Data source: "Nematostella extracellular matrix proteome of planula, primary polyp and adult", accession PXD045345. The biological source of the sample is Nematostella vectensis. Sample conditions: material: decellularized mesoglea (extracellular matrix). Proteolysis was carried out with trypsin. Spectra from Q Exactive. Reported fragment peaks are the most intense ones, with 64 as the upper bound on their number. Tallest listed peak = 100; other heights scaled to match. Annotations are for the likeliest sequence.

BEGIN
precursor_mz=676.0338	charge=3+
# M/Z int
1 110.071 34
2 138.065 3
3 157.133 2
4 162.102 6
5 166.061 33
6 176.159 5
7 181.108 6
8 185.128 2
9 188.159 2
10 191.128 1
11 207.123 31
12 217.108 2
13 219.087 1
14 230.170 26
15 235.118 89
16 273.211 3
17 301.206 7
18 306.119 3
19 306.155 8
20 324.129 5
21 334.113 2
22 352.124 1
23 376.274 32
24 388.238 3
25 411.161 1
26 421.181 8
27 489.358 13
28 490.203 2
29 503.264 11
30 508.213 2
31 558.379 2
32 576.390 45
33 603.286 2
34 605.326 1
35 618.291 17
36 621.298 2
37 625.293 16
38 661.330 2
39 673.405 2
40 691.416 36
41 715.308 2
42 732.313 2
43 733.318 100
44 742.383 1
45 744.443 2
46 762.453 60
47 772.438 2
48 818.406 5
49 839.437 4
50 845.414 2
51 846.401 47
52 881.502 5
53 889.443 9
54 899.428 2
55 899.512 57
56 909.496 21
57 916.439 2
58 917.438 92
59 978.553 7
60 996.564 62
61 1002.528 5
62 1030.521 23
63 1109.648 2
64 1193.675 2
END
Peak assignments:
* 376.274 = y1 +K[TMT6plex]
* 489.358 = y2 +L
* 576.390 = y3 +S
* 691.416 = y4 +D
* 762.453 = y5 +A
* 899.512 = y6 +H
* 996.564 = y7 +P
* 1109.648 = y8 +I
* 301.206 = b1 +[TMT6plex]-A
* 388.238 = b2 +S
* 503.264 = b3 +D
* 618.291 = b4 +D
* 733.318 = b5 +D
* 846.401 = b6 +I
* 917.438 = b7 +A
* 1030.521 = b8 +I
* 558.379 = y3-H2O
* 673.405 = y4-H2O
* 744.443 = y5-H2O
* 881.502 = y6-H2O
* 978.553 = y7-H2O
* 715.308 = b5-H2O
* 899.428 = b7-H2O
* 273.211 = a1
* 818.406 = a6
* 889.443 = a7
* 1002.528 = a8
* 157.133 = internal-IA-CO
* 185.128 = internal-IA
* 207.123 = internal-PH-CO
* 235.118 = internal-PH
* 306.155 = internal-PHA
* 324.129 = internal-HAD
* 411.161 = internal-HADS
* 421.181 = internal-PHAD
* 508.213 = internal-PHADS
* 621.298 = internal-PHADSL
* 110.071 = immonium H
* 230.170 = cleaved tag
Call: [TMT6plex]-ASDDDIAIPHADSLK[TMT6plex]
Probability correct: 99%
Formula: C82[13C]8H146N20[15N]2O30; Error: +0.6 ppm; Cleavages seen: 14 of 14; Source protein: Tudor domain-containing protein (NEMVEDRAFT_v1g222219, A7T4H9); Residues: 516-530; Protein's organism: Nematostella vectensis